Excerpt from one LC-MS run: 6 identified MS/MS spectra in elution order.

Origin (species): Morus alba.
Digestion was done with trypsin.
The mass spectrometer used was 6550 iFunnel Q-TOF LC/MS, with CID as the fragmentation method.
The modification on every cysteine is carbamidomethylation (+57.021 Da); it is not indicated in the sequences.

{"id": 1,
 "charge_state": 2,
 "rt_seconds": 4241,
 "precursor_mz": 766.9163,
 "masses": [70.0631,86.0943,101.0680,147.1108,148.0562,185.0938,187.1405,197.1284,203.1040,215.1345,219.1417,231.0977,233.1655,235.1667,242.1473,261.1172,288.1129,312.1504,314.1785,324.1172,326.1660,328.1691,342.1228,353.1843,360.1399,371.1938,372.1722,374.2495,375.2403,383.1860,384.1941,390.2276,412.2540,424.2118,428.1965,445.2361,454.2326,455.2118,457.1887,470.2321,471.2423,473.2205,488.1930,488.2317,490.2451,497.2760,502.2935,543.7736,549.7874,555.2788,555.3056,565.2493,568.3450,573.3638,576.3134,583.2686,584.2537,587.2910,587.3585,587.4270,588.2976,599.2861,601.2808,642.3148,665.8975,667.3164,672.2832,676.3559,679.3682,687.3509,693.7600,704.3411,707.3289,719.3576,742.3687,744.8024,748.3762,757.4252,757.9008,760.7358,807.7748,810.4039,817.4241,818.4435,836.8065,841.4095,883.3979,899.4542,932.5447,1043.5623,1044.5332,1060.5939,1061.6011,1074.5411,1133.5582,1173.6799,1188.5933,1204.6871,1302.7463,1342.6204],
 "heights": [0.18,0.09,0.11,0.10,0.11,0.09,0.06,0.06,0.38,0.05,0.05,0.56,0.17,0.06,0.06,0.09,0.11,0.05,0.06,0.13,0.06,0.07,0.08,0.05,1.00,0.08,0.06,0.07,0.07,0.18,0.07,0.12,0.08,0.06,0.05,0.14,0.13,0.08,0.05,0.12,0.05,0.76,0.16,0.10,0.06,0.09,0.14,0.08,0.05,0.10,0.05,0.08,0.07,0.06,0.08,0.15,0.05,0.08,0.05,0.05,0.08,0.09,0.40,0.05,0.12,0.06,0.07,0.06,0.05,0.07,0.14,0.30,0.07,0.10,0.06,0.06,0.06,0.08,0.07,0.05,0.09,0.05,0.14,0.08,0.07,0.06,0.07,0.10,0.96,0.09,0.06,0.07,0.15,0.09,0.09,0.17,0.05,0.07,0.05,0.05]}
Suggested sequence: TEELQPYVLDVVK
Estimated confidence: very strong, 99%
Fragment assignments:
  147.1108 y1
  573.3638 y5
  932.5447 y8
  1060.5939 y9
  1173.6799 y10
  587.3585 y10++
  1302.7463 y11
  231.0977 b2
  360.1399 b3
  473.2205 b4
  601.2808 b5
  1188.5933 b10
  1043.5623 y9-NH3
  342.1228 b3-H2O
  455.2118 b4-H2O
  583.2686 b5-H2O
  584.2537 b5-NH3
  203.1040 a2
  757.9008 prec-H2O++
  353.1843 internal ELQ-H2O
  371.1938 internal ELQ
  70.0631 imm P
  86.0943 imm L/I

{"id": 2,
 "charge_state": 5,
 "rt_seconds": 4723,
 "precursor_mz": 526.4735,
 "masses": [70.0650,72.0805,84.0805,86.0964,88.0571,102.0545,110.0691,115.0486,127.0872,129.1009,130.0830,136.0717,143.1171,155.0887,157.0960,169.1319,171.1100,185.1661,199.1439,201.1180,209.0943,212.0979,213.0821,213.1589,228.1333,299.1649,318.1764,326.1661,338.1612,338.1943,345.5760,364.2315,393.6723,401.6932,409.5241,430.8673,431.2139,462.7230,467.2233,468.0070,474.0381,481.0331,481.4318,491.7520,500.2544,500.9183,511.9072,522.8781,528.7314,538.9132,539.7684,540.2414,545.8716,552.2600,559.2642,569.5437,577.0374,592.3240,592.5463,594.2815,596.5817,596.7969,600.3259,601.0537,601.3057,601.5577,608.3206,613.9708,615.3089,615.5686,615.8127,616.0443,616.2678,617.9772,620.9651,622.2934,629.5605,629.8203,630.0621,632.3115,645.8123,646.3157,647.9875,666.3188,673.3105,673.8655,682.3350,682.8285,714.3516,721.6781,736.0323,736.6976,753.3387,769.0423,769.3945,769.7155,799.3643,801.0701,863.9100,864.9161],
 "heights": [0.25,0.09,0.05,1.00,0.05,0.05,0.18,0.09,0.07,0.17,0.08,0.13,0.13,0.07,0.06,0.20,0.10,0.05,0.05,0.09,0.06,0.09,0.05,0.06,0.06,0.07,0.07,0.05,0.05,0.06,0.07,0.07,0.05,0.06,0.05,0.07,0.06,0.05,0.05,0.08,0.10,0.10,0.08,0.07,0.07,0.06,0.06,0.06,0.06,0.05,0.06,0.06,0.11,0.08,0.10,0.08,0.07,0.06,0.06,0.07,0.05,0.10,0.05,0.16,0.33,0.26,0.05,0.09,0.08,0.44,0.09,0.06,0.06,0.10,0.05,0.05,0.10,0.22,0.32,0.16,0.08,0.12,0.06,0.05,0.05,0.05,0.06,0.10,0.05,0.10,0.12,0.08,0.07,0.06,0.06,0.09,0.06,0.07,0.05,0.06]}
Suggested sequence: LGGPVDILHLDAHPDIYHAFEGNK
Estimated confidence: strong, 90%
Fragment assignments:
  318.1764 y3
  594.2815 y5
  401.6932 y7++
  539.7684 y9++
  645.8123 y11++
  430.8673 y11+++
  714.3516 y12++
  863.9100 y15++
  801.0701 y21+++
  171.1100 b2
  228.1333 b3
  129.1009 y1-H2O
  592.3240 b12-H2O++
  143.1171 a2
  522.8781 prec-H2O^5
  364.2315 internal ILH
  70.0650 imm P
  72.0805 imm V
  84.0805 imm K-NH3
  86.0964 imm L/I
  102.0545 imm E
  110.0691 imm H
  646.3157 y11++ isotope

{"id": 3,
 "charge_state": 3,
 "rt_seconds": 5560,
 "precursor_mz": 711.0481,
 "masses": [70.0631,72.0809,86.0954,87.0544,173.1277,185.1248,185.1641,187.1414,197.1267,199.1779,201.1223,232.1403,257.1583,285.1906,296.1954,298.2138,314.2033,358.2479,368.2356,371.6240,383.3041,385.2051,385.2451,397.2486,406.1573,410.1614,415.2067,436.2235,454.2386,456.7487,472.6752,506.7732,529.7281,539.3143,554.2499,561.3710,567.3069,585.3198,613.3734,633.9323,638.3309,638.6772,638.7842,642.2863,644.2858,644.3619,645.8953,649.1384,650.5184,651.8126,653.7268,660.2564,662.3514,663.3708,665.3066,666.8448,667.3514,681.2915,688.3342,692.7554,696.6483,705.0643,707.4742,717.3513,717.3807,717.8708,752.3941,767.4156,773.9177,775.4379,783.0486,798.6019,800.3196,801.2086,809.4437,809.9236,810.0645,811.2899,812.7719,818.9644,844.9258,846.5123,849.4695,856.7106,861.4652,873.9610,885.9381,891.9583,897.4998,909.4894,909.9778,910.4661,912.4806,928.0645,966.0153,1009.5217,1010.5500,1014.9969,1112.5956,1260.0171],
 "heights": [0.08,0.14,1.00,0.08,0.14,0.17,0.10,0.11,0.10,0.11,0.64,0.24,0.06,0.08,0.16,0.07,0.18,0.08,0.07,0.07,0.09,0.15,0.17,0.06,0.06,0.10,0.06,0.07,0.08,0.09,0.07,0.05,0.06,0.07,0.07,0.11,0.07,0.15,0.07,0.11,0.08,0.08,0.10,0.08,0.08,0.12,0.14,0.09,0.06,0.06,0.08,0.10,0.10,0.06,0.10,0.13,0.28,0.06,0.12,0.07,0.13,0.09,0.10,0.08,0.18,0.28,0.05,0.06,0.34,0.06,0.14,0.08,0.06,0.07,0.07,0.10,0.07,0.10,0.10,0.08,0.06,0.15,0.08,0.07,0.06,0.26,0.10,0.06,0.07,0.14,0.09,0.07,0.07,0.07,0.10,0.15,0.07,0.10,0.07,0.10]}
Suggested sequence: ISLAEALTGYTVHLTTLDGR
Estimated confidence: very strong, 99%
Fragment assignments:
  232.1403 y2
  662.3514 y6
  775.4379 y7
  912.4806 y8
  456.7487 y8++
  1112.5956 y10
  638.3309 y11++
  666.8448 y12++
  717.3807 y13++
  773.9177 y14++
  809.4437 y15++
  873.9610 y16++
  909.4894 y17++
  966.0153 y18++
  1009.5217 y19++
  201.1223 b2
  314.2033 b3
  385.2451 b4
  585.3198 b6
  296.1954 b3-H2O
  567.3069 b6-H2O
  173.1277 a2
  385.2051 internal LAEA
  72.0809 imm V
  86.0954 imm L/I

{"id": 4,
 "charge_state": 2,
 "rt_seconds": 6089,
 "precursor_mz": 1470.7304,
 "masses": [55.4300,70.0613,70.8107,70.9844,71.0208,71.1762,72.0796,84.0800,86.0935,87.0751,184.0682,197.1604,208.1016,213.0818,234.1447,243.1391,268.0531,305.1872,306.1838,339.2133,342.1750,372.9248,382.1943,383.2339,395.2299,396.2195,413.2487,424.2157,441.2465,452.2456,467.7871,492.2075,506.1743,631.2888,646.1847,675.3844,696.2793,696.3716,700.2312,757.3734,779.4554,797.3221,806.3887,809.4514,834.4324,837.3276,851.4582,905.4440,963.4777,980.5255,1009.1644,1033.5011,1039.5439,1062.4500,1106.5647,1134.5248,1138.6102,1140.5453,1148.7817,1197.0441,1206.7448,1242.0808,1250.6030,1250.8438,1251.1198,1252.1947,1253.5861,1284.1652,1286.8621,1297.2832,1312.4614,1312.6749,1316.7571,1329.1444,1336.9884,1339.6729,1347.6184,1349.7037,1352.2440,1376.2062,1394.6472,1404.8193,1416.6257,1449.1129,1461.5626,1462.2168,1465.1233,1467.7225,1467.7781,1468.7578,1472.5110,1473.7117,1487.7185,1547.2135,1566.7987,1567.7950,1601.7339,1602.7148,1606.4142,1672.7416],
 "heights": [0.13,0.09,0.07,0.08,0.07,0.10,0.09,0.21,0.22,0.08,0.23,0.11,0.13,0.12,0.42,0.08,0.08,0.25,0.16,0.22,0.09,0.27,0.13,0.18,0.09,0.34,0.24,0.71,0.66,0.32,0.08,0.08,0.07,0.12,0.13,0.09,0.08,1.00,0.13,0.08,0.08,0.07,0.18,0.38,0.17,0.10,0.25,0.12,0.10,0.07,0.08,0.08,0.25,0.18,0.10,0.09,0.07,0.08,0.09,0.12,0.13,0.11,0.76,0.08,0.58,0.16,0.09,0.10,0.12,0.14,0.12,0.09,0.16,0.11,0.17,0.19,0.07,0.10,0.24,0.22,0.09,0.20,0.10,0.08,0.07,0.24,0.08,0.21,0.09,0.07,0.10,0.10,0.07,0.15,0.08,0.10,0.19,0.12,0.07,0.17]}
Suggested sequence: GLNGVPDVVECSFVQSNVTELPFFASK
Estimated confidence: very strong, 99%
Fragment assignments:
  234.1447 y2
  305.1872 y3
  452.2456 y4
  696.3716 y6
  809.4514 y7
  1039.5439 y9
  1138.6102 y10
  1339.6729 y12
  1467.7225 y13
  1566.7987 y14
  1250.6030 y22++
  342.1750 b4
  441.2465 b5
  851.4582 b9
  1140.5453 b11
  1473.7117 b14
  1601.7339 b15
  1242.0808 y22-NH3++
  424.2157 b5-NH3
  834.4324 b9-NH3
  963.4777 b10-NH3
  413.2487 a5
  1462.2168 prec-NH3++
  72.0796 imm V
  84.0800 imm K-NH3
  86.0935 imm L/I
  1567.7950 y14 isotope

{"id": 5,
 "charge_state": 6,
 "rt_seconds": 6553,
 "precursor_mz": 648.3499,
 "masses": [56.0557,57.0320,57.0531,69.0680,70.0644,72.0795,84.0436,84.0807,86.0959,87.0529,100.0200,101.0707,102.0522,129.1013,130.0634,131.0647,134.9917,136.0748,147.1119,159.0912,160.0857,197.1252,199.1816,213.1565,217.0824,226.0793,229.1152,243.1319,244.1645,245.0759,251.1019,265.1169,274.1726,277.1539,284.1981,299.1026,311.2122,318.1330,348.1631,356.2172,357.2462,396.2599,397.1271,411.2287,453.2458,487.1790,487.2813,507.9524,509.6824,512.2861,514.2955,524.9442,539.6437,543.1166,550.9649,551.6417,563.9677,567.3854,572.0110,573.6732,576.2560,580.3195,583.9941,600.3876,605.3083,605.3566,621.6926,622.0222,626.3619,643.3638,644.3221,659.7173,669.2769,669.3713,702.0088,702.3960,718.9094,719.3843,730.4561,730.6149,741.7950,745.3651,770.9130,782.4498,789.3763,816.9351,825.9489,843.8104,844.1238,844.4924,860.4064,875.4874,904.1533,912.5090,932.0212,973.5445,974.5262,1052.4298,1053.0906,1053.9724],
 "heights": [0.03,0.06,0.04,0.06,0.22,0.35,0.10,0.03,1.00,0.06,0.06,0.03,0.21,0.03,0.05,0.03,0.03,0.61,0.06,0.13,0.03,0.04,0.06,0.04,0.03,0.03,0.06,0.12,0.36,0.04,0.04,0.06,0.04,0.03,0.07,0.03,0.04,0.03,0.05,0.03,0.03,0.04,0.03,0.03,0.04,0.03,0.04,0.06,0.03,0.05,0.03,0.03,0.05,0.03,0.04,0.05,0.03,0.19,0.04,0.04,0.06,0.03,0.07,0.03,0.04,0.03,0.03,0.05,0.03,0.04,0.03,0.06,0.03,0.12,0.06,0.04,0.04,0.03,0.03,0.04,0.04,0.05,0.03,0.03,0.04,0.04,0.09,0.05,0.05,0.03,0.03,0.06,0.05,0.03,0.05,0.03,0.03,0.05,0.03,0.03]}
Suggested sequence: VPVLVHHDKPLAESQVILEYIDETWENYPILPK
Estimated confidence: strong, 90%
Fragment assignments:
  147.1119 y1
  244.1645 y2
  357.2462 y3
  567.3854 y5
  284.1981 y5++
  730.4561 y6
  844.4924 y7
  973.5445 y8
  580.3195 y9++
  197.1252 b2
  825.9489 b15++
  550.9649 b15+++
  875.4874 b16++
  583.9941 b16+++
  932.0212 b17++
  621.6926 b17+++
  1053.0906 b19++
  702.3960 b19+++
  129.1013 y1-H2O
  816.9351 b15-H2O++
  217.0824 internal ES
  243.1319 internal LE
  245.0759 internal DE
  277.1539 internal YI
  356.2172 internal ILE
  70.0644 imm P
  72.0795 imm V
  84.0436 imm E-H2O
  84.0807 imm K-NH3
  86.0959 imm L/I
  101.0707 imm Q
  136.0748 imm Y
  159.0912 imm W
  622.0222 b17+++ isotope

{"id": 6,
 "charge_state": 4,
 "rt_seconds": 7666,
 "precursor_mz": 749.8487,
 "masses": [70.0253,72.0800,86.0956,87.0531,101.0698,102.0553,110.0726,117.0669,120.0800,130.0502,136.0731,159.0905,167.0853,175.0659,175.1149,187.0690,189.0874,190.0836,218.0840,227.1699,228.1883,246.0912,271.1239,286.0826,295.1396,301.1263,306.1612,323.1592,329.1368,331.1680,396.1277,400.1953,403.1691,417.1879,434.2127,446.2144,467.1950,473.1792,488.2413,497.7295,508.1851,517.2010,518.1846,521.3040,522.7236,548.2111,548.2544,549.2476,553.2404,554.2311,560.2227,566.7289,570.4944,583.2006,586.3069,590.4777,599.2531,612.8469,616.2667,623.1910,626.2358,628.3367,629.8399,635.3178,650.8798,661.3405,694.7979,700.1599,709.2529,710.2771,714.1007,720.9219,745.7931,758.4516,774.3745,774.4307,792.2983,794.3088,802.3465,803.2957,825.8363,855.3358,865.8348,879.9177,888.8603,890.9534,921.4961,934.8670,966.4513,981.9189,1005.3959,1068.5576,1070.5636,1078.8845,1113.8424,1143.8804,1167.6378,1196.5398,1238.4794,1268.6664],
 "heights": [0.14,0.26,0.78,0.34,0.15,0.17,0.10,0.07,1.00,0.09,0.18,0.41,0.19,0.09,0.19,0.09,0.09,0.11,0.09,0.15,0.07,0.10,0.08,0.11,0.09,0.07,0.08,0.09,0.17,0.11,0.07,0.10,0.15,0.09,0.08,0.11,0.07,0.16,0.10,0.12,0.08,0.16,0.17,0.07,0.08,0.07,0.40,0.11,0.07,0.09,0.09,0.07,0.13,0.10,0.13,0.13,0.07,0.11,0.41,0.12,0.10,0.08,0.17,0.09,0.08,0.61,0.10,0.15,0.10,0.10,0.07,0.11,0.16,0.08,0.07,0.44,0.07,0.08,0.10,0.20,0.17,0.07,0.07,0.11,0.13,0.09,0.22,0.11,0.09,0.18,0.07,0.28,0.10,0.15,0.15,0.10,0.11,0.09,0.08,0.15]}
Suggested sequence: DTWNVWSEYGNMSSATVFFILNQMR
Estimated confidence: very strong, 99%
Fragment assignments:
  175.1149 y1
  306.1612 y2
  434.2127 y3
  548.2544 y4
  661.3405 y5
  331.1680 y5++
  774.4307 y6
  921.4961 y7
  1068.5576 y8
  1167.6378 y9
  1268.6664 y10
  879.9177 y15++
  403.1691 b3
  517.2010 b4
  616.2667 b5
  802.3465 b6
  1238.4794 b10
  417.1879 y3-NH3
  599.2531 b5-NH3
  189.0874 a2
  246.0912 internal NM
  295.1396 internal FF
  301.1263 internal WN
  400.1953 internal WNV
  72.0800 imm V
  86.0956 imm L/I
  101.0698 imm Q
  102.0553 imm E
  120.0800 imm F
  136.0731 imm Y
  159.0905 imm W